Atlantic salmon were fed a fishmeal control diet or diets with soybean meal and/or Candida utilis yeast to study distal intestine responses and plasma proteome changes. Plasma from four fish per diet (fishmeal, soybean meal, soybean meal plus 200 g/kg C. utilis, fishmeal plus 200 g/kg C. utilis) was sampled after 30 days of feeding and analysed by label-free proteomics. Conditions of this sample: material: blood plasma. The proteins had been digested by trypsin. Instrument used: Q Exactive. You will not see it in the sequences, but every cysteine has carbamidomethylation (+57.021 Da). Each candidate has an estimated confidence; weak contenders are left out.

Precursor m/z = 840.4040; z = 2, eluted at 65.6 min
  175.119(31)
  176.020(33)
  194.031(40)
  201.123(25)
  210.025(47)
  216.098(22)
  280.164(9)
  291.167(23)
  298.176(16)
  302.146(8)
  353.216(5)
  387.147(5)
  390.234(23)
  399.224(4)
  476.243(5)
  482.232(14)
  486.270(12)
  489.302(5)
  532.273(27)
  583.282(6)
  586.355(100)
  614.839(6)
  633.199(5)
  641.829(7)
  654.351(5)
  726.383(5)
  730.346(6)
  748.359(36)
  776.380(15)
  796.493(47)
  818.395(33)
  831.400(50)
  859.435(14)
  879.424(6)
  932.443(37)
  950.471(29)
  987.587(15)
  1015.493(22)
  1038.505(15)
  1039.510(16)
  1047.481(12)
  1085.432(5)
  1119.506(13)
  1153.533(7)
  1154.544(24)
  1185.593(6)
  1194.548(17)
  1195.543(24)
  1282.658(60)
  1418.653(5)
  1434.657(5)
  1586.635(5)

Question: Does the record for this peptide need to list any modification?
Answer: No modifications to list.

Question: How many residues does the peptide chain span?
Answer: 14 residues in total.

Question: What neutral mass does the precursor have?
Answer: 1678.793 Da. Working: subtract the proton mass 1.00728 from the m/z, then multiply by 2.

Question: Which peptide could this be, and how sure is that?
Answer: EVTRFDFTTTYGSR [very high]

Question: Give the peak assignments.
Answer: 175.12: y1+ +R | 482.23: y4+ +YGS | 583.28: y5+ +T | 932.44: y8+ +FTT | 1047.48: y9+ +D | 1194.55: y10+ +F | 486.27: b4+ | 748.36: b6+ +FD | 1418.65: b12+ | 302.15: y3-NH3+ | 1434.66: y12-NH3+ | 730.35: b6-H2O+ | 201.12: a2+ | 831.40: prec-H2O++ | 1195.54: y10+ isotope

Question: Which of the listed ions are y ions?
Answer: y1, y4, y5, y8, y9 and y10.